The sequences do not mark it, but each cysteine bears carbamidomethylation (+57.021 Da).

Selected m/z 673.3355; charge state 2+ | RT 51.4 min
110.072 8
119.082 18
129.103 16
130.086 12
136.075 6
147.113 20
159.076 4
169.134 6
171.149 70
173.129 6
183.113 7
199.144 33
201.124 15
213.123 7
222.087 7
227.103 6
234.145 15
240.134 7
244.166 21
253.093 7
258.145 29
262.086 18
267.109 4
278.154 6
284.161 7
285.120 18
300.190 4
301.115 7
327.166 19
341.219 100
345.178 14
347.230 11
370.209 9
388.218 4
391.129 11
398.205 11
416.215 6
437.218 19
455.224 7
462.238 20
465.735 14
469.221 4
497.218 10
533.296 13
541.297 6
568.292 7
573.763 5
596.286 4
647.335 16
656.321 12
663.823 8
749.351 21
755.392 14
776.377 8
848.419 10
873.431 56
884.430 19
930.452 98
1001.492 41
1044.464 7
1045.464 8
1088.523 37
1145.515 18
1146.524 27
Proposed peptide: SGLSAGPENGELSK
Posterior probability: 99%
Competing matches: none close
Modifications: none | Calculated mass: 1344.6521 Da | Mass error: +3.2 ppm | Backbone bonds with an ion: 10 of 13 | Species: Mus musculus | Measured neutral mass: 1344.656 Da
Labelled peaks: 129.10 y1-H2O+ | 130.09 y1-NH3+ | 147.11 y1+ | 159.08 int. SA | 173.13 int. LS-CO | 183.11 int. LS-H2O | 201.12 int. LS | 227.10 int. PE | 234.15 y2+ | 240.13 b3-H2O+ | 258.15 b3+ | 301.12 int. ENG | 327.17 b4-H2O+ | 345.18 b4+ | 347.23 y3+ | 388.22 a5+ | 398.21 b5-H2O+ | 416.22 b5+ | 437.22 y8++ | 455.22 b6-H2O+ | 465.74 y9++ | 533.30 y5+ | 647.34 y6+ | 776.38 y7+ | 873.43 y8+ | 930.45 y9+ | 1001.49 y10+ | 1088.52 y11+

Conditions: The sample was prepared from Mus musculus. Sample details: strain: 4T1; tumor type: breast cancer; extract: membrane-enriched fraction. Proteins were digested with trypsin. Run on Q Exactive, fragmented with HCD.